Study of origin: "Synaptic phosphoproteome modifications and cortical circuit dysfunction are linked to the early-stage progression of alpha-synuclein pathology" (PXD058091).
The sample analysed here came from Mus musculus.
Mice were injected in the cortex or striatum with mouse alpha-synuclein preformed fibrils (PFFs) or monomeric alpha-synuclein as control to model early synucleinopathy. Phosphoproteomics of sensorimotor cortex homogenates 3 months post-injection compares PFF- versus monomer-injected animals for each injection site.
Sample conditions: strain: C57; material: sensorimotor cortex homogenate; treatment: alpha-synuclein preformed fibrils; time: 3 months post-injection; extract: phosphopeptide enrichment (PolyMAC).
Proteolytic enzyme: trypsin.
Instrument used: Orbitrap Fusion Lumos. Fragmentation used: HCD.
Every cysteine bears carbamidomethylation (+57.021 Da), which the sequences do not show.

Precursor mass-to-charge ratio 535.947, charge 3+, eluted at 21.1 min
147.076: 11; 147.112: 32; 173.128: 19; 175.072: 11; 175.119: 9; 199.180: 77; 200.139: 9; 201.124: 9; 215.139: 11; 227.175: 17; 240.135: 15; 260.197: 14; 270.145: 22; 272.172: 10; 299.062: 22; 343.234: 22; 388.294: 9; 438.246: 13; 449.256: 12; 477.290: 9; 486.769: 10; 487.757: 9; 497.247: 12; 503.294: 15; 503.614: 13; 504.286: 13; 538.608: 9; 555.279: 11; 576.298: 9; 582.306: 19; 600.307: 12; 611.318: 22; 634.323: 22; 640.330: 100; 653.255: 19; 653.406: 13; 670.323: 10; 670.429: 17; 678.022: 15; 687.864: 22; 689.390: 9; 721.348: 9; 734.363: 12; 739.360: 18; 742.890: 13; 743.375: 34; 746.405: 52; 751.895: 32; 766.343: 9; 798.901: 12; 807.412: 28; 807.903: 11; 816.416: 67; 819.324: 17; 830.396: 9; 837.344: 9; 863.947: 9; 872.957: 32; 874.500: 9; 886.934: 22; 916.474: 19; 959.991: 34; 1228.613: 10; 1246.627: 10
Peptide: KLS(+79.97)DEPSVQAKPVK [90%]
Modified residues: phosphorylation on S3; Elemental formula: C67H117N18O25P; Monoisotopic mass: 1604.8175 Da; Measured neutral mass: 1604.819 Da
Ion assignments:
y1+	147.112
y3+	343.234
y6+	670.429
y9++	477.290
y13++	739.360
b5+	653.255
b7+	837.344
y6-NH3+	653.406
b5-H3PO4+	555.279
b7-H2O+	819.324
b13-H2O++	721.348
prec-H3PO4+++	503.294